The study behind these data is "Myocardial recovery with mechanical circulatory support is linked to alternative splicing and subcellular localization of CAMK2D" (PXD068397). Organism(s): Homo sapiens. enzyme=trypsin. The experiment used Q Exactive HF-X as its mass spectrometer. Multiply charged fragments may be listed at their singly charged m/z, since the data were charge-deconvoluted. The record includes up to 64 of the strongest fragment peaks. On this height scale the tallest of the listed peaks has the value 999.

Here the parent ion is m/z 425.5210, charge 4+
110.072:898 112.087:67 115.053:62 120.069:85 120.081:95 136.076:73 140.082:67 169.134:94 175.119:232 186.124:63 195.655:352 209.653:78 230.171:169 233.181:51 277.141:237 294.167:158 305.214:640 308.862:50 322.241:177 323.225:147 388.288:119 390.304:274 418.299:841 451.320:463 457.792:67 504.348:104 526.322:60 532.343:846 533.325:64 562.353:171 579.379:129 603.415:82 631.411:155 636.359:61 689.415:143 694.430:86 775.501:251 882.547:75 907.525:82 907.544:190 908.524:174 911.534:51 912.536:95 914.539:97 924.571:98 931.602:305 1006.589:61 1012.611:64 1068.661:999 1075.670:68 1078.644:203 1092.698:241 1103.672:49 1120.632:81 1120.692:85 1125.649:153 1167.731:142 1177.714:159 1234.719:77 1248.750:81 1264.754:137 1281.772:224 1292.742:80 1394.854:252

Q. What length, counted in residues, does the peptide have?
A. Number of residues: 9.

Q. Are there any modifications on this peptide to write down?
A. Yes - a TMTpro tag on the N-terminus and a TMTpro tag on K9.

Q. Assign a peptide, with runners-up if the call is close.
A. [TMTpro]-INVHRPVQK[TMTpro]
Probability correct: 0.99

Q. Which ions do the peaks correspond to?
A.
451.320,y1+ +K[TMTpro]
579.379,y2+ +Q
775.501,y4+ +PV
931.602,y5+ +R
1068.661,y6+ +H
1167.731,y7+ +V
1281.772,y8+ +N
418.299,b1+ +[TMTpro]-I
532.343,b2+ +N
631.411,b3+ +V
924.571,b5+ +HR
308.862,b5+++
1120.692,b7+ +PV
1248.750,b8+ +Q
562.353,y2-NH3+
457.792,y5-NH3++
526.322,y6-NH3++
1264.754,y8-NH3+
907.544,b5-NH3+
1103.672,b7-NH3+
390.304,a1+
504.348,a2+
603.415,a3+
1092.698,a7+
294.167,internal HR
110.072,imm. H
112.087,imm. R-NH3
305.214,intact tag

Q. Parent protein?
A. FHF complex subunit HOOK interacting protein 2A (FHIP2A, Q5W0V3), residues 126 to 134.

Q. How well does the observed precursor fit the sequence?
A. The m/z should be 425.5210 in theory, so the error is -0.1 ppm.